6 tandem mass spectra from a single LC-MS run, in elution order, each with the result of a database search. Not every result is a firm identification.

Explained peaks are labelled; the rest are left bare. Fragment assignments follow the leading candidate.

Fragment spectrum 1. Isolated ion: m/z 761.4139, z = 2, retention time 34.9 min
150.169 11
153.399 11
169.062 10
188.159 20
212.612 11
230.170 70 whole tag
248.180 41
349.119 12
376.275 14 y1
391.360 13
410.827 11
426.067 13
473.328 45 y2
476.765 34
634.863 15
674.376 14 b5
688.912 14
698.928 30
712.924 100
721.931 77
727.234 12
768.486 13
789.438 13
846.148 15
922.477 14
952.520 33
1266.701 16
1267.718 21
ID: [TMT6plex]-GSGSRPPT[Phospho]PK[TMT6plex], toss-up; or [TMT6plex]-GSGS[Phospho]RPPTPK[TMT6plex], long shot; or [TMT6plex]-GS[Phospho]GSRPPTPK[TMT6plex], long shot
The fragments leave the site open.

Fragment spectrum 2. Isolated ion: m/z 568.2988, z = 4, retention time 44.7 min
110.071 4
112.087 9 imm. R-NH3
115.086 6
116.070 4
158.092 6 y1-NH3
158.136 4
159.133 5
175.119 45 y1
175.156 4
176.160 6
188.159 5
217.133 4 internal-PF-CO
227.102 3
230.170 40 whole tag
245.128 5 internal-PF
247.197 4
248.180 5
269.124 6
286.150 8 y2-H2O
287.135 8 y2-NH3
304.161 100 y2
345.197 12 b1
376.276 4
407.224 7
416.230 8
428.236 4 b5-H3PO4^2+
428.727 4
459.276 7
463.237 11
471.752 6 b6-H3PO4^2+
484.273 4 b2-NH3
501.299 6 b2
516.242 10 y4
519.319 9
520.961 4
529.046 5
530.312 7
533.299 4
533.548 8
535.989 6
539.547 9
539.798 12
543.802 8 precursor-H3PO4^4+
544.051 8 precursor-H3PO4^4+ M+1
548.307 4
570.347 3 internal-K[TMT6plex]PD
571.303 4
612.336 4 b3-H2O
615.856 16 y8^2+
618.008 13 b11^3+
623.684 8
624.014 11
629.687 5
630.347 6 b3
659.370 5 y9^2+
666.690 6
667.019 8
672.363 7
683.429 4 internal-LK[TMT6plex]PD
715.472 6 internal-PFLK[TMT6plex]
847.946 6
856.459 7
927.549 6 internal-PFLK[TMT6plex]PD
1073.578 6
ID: [TMT6plex]-DRES[Phospho]RSPFLK[TMT6plex]PDER, likely; or [TMT6plex]-DRESRS[Phospho]PFLK[TMT6plex]PDER, long shot
The fragments leave the site open.

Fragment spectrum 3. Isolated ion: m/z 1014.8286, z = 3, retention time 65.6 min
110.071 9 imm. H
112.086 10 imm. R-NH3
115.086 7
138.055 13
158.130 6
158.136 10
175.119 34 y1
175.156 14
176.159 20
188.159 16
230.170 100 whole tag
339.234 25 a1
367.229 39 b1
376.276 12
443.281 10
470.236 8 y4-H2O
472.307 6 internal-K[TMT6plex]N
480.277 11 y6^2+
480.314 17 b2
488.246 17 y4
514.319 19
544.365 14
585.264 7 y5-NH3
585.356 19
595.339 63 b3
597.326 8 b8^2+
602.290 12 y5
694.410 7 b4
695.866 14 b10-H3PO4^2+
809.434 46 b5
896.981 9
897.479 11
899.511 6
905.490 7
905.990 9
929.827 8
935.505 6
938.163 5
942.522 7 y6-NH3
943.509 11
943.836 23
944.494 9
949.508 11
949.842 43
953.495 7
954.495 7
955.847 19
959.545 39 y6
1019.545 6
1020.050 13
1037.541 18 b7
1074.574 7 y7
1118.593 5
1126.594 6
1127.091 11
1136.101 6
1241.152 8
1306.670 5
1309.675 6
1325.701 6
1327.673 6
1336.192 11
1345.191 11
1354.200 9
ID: [TMT6plex]-HLDVDLDRQS[Phospho]LS[Phospho]SIDK[TMT6plex]NPSER, toss-up; or [TMT6plex]-HLDVDLDRQS[Phospho]LSS[Phospho]IDK[TMT6plex]NPSER, toss-up
The fragments leave the site open.

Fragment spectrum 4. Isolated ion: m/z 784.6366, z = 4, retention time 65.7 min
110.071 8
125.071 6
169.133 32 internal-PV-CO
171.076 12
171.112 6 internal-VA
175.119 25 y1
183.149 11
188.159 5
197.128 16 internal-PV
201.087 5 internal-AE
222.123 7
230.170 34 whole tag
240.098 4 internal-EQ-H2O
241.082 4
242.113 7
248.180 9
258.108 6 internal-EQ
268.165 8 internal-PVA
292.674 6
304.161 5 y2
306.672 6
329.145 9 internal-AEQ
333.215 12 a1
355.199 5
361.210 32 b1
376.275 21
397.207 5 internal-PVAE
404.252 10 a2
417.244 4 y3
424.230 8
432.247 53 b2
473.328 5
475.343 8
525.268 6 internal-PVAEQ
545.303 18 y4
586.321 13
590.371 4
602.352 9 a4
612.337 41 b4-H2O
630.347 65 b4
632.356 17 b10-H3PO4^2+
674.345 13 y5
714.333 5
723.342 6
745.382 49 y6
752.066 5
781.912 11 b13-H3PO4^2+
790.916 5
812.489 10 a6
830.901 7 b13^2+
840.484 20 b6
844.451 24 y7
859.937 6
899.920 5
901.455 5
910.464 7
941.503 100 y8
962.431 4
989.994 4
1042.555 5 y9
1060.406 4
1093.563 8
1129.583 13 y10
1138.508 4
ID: [TMT6plex]-MAPTPIPTRS[Phospho]PSDSSTASTPVAEQIER, very likely; or [TMT6plex]-MAPTPIPT[Phospho]RSPSDSSTASTPVAEQIER, long shot
The fragments leave the site open.
Explained intensity: 76%; Bonds covered: 15 of 26; Order not fixed by the main ion series: P3-T4, P5-I6, P7-D13, S14-A17

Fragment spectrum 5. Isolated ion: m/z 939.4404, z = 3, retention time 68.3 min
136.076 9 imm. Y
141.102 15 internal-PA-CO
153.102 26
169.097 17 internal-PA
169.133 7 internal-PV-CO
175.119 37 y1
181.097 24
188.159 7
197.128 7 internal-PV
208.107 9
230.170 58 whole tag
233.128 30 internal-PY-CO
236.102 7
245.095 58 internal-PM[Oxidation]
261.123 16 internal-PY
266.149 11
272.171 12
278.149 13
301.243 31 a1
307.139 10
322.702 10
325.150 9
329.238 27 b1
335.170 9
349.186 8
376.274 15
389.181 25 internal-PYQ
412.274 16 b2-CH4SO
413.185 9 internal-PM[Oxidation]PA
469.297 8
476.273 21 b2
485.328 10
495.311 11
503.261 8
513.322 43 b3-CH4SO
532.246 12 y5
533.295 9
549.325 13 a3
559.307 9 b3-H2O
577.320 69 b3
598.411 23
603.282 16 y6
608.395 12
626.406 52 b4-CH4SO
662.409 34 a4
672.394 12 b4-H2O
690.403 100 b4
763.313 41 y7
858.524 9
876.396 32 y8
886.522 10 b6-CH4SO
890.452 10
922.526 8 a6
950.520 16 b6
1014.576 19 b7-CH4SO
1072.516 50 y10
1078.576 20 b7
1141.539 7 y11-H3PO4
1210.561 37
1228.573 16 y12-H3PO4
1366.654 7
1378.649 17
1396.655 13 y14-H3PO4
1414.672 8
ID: [TMT6plex]-VM[Oxidation]TIPYQPM[Oxidation]PASS[Phospho]PVIC[Carbamidomethyl]AGGQDR, very likely; or [TMT6plex]-VM[Oxidation]TIPYQPM[Oxidation]PAS[Phospho]SPVIC[Carbamidomethyl]AGGQDR, long shot
The fragments leave the site open.
Explained intensity: 74%; Bonds covered: 12 of 22; Order not fixed by the main ion series: P5-Y6, P8-S13, P14-V15, G19-D22

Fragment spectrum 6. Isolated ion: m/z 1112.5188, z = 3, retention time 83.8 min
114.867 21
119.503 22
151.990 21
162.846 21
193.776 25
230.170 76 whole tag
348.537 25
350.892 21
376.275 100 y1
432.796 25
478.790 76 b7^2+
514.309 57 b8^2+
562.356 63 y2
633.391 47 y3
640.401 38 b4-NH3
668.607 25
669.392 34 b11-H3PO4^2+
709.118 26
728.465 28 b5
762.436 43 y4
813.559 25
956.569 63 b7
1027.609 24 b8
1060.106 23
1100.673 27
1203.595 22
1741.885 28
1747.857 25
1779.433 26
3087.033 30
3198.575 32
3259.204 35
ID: [TMT6plex]-RSLAALDALNT[Phospho]DDENDEEEYEAWK[TMT6plex], very likely
Explained intensity: 56%; Bonds covered: 7 of 23; Order not fixed by the main ion series: R1-A5, L6-D7, L9-Y20

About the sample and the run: The sample is from Homo sapiens. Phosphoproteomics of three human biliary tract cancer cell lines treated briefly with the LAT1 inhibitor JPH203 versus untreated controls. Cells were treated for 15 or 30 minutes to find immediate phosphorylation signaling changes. The sample: material: biliary tract cancer cells; strain: KKU-100; time: 30 min; extract: Fe(III)-IMAC phosphopeptide enrichment. Protease for the digest: trypsin. Acquired on Q Exactive.